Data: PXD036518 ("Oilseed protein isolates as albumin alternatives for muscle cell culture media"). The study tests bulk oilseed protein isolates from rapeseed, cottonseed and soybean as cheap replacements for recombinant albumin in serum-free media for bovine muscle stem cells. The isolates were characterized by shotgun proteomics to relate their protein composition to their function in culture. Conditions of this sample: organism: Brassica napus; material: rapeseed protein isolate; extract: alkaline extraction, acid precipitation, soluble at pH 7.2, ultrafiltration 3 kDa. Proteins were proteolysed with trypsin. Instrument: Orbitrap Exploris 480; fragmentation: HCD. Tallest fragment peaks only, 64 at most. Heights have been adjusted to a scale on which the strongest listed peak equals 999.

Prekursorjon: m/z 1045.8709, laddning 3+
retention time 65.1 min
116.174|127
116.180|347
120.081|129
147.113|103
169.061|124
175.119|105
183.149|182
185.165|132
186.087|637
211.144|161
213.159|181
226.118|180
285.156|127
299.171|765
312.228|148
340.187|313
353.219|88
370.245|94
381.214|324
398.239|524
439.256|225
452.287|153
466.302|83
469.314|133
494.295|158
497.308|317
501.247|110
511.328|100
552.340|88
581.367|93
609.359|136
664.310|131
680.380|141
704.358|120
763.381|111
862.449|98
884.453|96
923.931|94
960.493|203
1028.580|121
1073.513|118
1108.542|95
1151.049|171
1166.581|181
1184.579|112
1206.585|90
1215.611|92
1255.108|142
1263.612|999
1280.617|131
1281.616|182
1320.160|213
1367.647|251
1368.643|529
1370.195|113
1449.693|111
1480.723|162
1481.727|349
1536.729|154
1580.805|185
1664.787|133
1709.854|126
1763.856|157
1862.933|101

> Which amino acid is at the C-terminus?
Lysine, written K.

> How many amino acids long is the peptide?
The peptide has 27 residues.

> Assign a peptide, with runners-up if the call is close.
GQLVVIPQGFAYVVQSHQNNFEWISFK
Confidence: 0.99

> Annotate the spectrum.
120.081 imm. F | 147.113 y1 | 169.061 b2-17 | 183.149 IP-28 internal | 185.165 LV-28 internal | 186.087 b2 | 211.144 IP internal | 213.159 LV internal | 226.118 PQ internal | 299.171 b3 | 312.228 LVV internal | 370.245 a4 | 381.214 y3 | 398.239 b4 | 469.314 a5 | 494.295 y4 | 497.308 b5 | 501.247 PQGFA internal | 664.310 PQGFAY internal | 680.380 y5 | 1151.049 y19^2 | 1166.581 y9-18 | 1184.579 y9 | 1206.585 y20-17^2 | 1255.108 y21-17^2 | 1263.612 y21^2 | 1320.160 y22^2 | 1449.693 y11 | 1536.729 y12 | 1664.787 y13 | 1763.856 y14 | 1862.933 y15